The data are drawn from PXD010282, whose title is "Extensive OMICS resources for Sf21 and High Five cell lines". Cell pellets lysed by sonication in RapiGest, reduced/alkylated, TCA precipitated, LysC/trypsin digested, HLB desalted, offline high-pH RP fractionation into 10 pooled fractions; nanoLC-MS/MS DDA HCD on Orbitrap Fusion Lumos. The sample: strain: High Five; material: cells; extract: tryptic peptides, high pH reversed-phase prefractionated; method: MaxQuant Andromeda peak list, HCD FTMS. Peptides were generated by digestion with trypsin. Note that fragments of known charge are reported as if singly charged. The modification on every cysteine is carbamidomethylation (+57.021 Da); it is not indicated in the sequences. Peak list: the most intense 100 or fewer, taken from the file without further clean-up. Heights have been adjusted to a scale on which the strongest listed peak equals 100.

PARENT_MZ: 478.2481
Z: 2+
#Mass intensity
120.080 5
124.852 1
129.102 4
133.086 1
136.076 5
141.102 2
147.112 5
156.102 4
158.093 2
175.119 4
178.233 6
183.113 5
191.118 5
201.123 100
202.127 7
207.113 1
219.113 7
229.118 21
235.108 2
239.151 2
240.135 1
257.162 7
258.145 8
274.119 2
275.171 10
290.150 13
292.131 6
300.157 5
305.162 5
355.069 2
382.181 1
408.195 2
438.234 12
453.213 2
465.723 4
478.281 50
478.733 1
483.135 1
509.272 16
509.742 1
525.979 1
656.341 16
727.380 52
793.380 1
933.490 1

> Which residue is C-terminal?
K, that is, lysine.

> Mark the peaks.
147.112 y1 +K, 275.171 y2 +Q, 438.234 y3 +Y, 509.272 y4 +A, 656.341 y5 +F, 727.380 y6 +A, 229.118 b2 +DI, 300.157 b3 +A, 129.102 y1-H2O, 257.162 y2-H2O, 258.145 y2-NH3, 201.123 a2, 191.118 int. AF-CO, 207.113 int. AY-CO, 219.113 int. AF, 235.108 int. AY, 290.150 int. AFA, 292.131 int. YQ, 453.213 int. AFAY, 120.080 imm. F, 136.076 imm. Y, 202.127 a2 13C

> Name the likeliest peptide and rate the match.
DIAFAYQK, probability 0.99

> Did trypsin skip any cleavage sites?
Zero missed sites.

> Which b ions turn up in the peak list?
b2 and b3.

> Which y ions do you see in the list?
y1, y2, y3, y4, y5 and y6.

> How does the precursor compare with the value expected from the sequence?
The m/z should be 478.2478 in theory, so the error is +0.6 ppm.